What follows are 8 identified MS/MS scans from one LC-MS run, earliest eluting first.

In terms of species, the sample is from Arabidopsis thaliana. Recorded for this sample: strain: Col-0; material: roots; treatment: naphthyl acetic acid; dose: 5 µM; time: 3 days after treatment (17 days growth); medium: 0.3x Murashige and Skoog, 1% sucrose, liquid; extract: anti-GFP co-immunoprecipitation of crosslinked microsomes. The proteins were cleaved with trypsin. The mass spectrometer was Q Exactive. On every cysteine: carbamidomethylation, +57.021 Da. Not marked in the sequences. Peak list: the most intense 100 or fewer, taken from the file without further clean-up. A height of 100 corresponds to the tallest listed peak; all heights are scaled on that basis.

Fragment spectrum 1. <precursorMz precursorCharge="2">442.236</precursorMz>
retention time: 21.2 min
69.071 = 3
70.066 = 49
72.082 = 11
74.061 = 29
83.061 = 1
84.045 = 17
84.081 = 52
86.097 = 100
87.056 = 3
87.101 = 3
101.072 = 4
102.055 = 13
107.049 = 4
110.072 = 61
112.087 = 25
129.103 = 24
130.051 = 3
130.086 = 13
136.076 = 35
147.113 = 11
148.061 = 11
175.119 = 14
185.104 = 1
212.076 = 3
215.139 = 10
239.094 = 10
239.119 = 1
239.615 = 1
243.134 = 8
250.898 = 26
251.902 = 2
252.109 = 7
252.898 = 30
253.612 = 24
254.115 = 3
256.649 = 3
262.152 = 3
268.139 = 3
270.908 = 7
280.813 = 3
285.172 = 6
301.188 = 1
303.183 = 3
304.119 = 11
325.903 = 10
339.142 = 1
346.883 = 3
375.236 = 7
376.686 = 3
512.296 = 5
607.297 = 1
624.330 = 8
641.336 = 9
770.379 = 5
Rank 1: IEEHLSR (almost certain)
Mods: none | Backbone bonds with an ion: 6 of 6
Assignments: 175.119 y1, 262.152 y2, 375.236 y3, 512.296 y4, 256.649 y4^2+, 641.336 y5, 770.379 y6, 243.134 b2, 376.686 y6-18^2+, 215.139 a2, 84.045 imm. E-18, 86.097 imm. L/I, 102.055 imm. E, 110.072 imm. H, 112.087 imm. R-17, 87.101 imm. L/I isotope

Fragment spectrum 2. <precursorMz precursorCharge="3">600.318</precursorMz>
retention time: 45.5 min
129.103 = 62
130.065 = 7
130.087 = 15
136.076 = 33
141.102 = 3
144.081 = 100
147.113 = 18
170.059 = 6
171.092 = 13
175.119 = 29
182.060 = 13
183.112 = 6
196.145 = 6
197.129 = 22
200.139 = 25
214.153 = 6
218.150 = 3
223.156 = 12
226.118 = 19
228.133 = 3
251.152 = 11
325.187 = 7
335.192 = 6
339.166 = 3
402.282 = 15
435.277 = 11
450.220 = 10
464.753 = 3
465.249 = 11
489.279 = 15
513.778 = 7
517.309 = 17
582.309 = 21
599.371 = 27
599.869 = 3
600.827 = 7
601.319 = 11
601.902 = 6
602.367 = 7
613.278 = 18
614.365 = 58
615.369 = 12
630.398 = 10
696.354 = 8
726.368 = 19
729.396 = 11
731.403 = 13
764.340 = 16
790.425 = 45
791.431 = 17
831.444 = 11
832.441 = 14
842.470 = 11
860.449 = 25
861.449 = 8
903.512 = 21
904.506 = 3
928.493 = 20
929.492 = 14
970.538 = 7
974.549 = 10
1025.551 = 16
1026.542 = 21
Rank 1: HLLAM(ox)NEAICIDKVR (highly likely)
Mods: oxidation on M5 | Backbone bonds with an ion: 12 of 14
Assignments: 175.119 y1, 402.282 y3, 517.309 y4, 630.398 y5, 790.425 y6, 903.512 y7, 974.549 y8, 831.444 y14^2+, 251.152 b2, 435.277 b4, 582.309 b5, 696.354 b6, 223.156 a2, 791.431 y6 isotope

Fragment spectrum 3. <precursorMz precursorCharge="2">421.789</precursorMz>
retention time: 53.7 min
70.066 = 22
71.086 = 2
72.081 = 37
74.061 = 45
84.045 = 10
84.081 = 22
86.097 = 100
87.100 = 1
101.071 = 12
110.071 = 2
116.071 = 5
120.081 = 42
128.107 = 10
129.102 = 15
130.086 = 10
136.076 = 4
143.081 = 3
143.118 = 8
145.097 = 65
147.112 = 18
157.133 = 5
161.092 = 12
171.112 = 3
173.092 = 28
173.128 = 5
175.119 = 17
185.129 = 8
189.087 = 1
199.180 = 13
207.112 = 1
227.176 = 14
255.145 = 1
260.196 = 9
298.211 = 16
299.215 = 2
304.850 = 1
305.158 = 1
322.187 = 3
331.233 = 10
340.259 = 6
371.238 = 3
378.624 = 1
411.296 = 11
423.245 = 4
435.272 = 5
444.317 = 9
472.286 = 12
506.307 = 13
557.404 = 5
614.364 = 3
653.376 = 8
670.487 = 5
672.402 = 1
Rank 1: TALIIAIK (almost certain)
Mods: none | Backbone bonds with an ion: 6 of 7
Assignments: 147.112 y1, 260.196 y2, 331.233 y3, 444.317 y4, 557.404 y5, 670.487 y6, 173.092 b2, 129.102 y1-18, 130.086 y1-17, 74.061 a1, 145.097 a2, 157.133 int AL-28, 185.129 int AL, 199.180 int LI-28, 227.176 int LI, 298.211 int ALI, 340.259 int LII, 411.296 int ALII, 84.081 imm. K-17, 86.097 imm. L/I, 87.100 imm. L/I isotope, 299.215 int ALI isotope

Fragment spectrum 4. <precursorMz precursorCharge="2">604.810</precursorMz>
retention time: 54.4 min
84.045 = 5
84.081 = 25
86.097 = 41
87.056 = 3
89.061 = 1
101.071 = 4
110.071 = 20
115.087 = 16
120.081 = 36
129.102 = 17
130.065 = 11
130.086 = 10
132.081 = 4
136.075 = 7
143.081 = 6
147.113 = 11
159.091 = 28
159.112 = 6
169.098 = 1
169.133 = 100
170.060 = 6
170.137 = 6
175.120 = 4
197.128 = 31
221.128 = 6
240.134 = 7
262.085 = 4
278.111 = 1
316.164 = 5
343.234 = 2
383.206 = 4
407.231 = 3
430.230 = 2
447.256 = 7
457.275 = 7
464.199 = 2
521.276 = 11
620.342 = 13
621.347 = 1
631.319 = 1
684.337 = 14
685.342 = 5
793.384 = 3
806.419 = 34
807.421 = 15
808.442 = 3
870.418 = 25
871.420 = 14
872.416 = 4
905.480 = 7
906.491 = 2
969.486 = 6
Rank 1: AAPVWYNM(ox)LK (almost certain)
Mods: oxidation on M8 | Backbone bonds with an ion: 7 of 9
Assignments: 147.113 y1, 407.231 y3, 521.276 y4, 684.337 y5, 870.418 y6, 969.486 y7, 143.081 b2, 240.134 b3, 129.102 y1-18, 130.086 y1-17, 343.234 y3-64, 457.275 y4-64, 620.342 y5-64, 806.419 y6-64, 905.480 y7-64, 115.087 a2, 383.206 int PVW, 84.081 imm. K-17, 86.097 imm. L/I, 87.056 imm. N, 136.075 imm. Y, 159.091 imm. W, 621.347 y5-64 isotope, 685.342 y5 isotope, 807.421 y6-64 isotope, 871.420 y6 isotope, 906.491 y7-64 isotope

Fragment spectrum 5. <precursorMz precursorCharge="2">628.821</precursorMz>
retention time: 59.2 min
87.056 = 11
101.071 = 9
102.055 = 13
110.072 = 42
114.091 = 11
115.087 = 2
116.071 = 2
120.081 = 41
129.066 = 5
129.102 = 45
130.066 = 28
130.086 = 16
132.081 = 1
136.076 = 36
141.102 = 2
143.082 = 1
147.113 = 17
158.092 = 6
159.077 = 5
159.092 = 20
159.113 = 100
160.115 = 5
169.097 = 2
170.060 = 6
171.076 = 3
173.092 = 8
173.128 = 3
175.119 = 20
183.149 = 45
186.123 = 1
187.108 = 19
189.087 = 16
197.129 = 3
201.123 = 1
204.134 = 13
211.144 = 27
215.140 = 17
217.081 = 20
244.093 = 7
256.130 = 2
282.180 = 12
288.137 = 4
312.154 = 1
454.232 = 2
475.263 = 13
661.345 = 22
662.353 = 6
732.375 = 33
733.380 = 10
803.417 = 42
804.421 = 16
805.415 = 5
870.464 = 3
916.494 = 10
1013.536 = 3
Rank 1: AGDPLAAWSAAAR (almost certain)
Mods: none | Backbone bonds with an ion: 8 of 12
Assignments: 175.119 y1, 475.263 y5, 661.345 y6, 732.375 y7, 803.417 y8, 916.494 y9, 129.066 b2, 244.093 b3, 454.232 b5, 158.092 y1-17, 101.071 a2, 282.180 int PLA, 159.092 imm. W, 662.353 y6 isotope, 733.380 y7 isotope, 804.421 y8 isotope

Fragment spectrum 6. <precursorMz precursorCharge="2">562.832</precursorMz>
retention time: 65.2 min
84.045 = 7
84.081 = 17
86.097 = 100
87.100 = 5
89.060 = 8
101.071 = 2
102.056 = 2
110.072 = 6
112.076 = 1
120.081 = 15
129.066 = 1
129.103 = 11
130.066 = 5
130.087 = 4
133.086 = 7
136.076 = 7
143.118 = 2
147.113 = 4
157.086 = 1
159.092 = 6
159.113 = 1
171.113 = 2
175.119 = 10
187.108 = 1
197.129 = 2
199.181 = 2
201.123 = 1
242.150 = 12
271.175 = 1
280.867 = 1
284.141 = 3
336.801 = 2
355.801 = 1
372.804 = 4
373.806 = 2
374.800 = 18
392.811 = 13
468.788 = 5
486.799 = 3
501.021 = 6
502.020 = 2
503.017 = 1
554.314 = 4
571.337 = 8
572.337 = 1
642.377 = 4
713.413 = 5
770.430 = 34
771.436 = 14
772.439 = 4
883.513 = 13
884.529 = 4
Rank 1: AGIIGAAPWIR (almost certain)
Mods: none | Backbone bonds with an ion: 7 of 10
Assignments: 175.119 y1, 571.337 y4, 642.377 y5, 713.413 y6, 770.430 y7, 883.513 y8, 129.066 b2, 242.150 b3, 271.175 y2-17, 101.071 a2, 554.314 precursor-17^2+, 143.118 int GI-28, 171.113 int GI, 284.141 int PW, 86.097 imm. L/I, 159.092 imm. W, 87.100 imm. L/I isotope, 572.337 y4 isotope, 771.436 y7 isotope, 772.439 y7 2nd isotope

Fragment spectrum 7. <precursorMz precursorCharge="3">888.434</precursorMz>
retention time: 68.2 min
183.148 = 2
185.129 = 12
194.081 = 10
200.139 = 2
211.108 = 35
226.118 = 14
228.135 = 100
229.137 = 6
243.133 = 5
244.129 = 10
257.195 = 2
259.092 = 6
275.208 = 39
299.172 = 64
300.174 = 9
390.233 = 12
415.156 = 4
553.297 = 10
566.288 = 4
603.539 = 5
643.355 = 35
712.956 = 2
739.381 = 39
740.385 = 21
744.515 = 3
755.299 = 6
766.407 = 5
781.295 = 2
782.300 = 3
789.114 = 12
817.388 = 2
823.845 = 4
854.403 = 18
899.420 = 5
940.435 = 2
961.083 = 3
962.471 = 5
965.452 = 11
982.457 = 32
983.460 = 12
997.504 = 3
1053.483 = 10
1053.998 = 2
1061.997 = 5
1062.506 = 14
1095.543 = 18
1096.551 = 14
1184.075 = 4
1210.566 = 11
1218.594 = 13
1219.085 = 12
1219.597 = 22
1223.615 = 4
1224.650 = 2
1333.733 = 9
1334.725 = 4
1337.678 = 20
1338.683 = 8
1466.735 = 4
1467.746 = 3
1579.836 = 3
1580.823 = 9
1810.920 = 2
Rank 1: VQALEEANNDLENKIQDWYDKK (almost certain)
Mods: none | Backbone bonds with an ion: 14 of 21
Assignments: 275.208 y2, 390.233 y3, 553.297 y4, 739.381 y5, 854.403 y6, 982.457 y7, 1095.543 y8, 1337.678 y10, 1466.735 y11, 1579.836 y12, 997.504 y16^2+, 1061.997 y17^2+, 1218.594 y20^2+, 228.135 b2, 299.172 b3, 257.195 y2-18, 965.452 y7-17, 1053.483 y17-17^2+, 211.108 b2-17, 200.139 a2, 185.129 int AL, 243.133 int LE, 244.129 int DK, 259.092 int EE, 415.156 int ANND, 229.137 b2 isotope, 300.174 b3 isotope, 740.385 y5 isotope, 983.460 y7 isotope, 1096.551 y8 isotope, 1219.085 y20^2+ isotope, 1219.597 y20^2+ 2nd isotope, 1338.683 y10 isotope, 1467.746 y11 isotope

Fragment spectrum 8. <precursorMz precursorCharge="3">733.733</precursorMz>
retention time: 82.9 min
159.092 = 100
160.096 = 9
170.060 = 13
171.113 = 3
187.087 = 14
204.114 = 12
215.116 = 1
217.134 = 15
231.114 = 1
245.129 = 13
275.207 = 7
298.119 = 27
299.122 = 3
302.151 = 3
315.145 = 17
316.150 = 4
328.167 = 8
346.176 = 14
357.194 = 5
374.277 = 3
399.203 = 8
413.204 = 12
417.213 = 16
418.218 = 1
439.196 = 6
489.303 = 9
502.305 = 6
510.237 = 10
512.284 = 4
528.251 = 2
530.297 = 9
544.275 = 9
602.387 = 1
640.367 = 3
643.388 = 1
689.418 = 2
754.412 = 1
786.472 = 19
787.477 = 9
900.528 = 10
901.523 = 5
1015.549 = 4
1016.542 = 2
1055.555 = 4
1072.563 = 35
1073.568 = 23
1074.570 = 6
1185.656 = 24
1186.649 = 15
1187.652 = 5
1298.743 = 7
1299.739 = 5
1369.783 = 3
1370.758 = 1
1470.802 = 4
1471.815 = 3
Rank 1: GLWQPFTALLGDNPSIDVKK (almost certain)
Mods: none | Backbone bonds with an ion: 15 of 19
Assignments: 275.207 y2, 374.277 y3, 489.303 y4, 602.387 y5, 689.418 y6, 786.472 y7, 900.528 y8, 1015.549 y9, 1072.563 y10, 1185.656 y11, 1298.743 y12, 1369.783 y13, 1470.802 y14, 171.113 b2, 357.194 b3, 1055.555 y10-17, 217.134 int PF-28, 245.129 int PF, 315.145 int WQ, 316.150 int SID, 328.167 int PFT-18, 346.176 int PFT, 413.204 int PSID, 417.213 int PFTA, 530.297 int PFTAL, 640.367 int PSIDVK, 159.092 imm. W, 160.096 imm. W isotope, 418.218 int PFTA isotope, 787.477 y7 isotope, 901.523 y8 isotope, 1073.568 y10 isotope, 1074.570 y10 2nd isotope, 1186.649 y11 isotope, 1187.652 y11 2nd isotope, 1299.739 y12 isotope, 1471.815 y14 isotope